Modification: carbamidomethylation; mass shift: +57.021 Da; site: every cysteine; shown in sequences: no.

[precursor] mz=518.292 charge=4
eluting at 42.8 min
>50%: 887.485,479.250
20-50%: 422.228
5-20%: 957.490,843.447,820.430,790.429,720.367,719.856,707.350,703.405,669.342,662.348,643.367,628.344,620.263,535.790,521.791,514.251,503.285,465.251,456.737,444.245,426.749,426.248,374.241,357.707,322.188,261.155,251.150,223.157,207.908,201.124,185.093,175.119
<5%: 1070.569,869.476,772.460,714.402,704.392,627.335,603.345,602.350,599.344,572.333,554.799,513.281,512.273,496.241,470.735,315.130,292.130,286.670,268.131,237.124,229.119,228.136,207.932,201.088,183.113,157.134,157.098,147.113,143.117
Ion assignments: y1 +K at 147.113; y3 +GG at 261.155; y4 +L at 374.241; y5 +E at 503.285; y6 +V at 602.350; y7 +T at 703.405; y8 +S at 790.429; y9 +P at 887.485; y9^2 at 444.245; y13^2 at 669.342; b2 +HI at 251.150; b9 at 957.490; b9^2 at 479.250; b10 +L at 1070.569; b10^2 at 535.790; y9-H2O at 869.476; b9-NH3^2 at 470.735; a2 at 223.157; int PS-CO at 157.098; int SL-H2O at 183.113; int PS at 185.093; int SL at 201.124; int LGG at 228.136; int VE at 229.119; int PSTVE at 514.251; int PSTVEL at 627.335
Suggested sequence: HILRAAADSLIPSTVELGGK with a sodium ion in place of a proton (+21.982 Da); the site is not settled (90%)
Measured neutral mass: 2069.139 Da

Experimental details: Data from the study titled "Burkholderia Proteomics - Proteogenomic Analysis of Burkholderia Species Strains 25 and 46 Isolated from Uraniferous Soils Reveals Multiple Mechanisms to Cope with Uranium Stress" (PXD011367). The analysed material came from Burkholderia sp. H5.7(2011). Sample conditions: strain: SRS-46; genome: SAMN08567954; material: cells; treatment: untreated (no uranium); dose: 0 µM uranium; time: 1 day; medium: 4 M medium with 0.04% yeast extract. enzyme=trypsin. MS/MS acquired on Q Exactive.